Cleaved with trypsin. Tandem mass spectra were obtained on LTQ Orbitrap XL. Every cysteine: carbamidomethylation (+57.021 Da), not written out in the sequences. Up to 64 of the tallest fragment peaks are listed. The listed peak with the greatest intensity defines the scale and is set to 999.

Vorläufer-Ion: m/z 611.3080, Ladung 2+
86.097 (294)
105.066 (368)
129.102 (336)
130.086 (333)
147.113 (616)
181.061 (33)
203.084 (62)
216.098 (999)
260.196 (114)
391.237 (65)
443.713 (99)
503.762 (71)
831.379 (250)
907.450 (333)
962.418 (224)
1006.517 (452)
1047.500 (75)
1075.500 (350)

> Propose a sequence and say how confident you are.
1. SQVNMRDMLK [0.99]

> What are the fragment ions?
86.097 -> imm L/I; 129.102 -> y1-18; 130.086 -> y1-17; 147.113 -> y1; 216.098 -> b2; 260.196 -> y2; 391.237 -> y3; 503.762 -> y8^2+; 831.379 -> b7; 907.450 -> y7; 962.418 -> b8; 1006.517 -> y8; 1075.500 -> b9

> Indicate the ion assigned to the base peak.
m/z 216.098 is assigned as b2, that is, the first 2 residues (SQ), charge 1+.

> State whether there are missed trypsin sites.
Yes, 1; the enzyme did not cut after R6.

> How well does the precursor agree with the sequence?
The computed m/z is 611.3076; the error is therefore +0.7 ppm.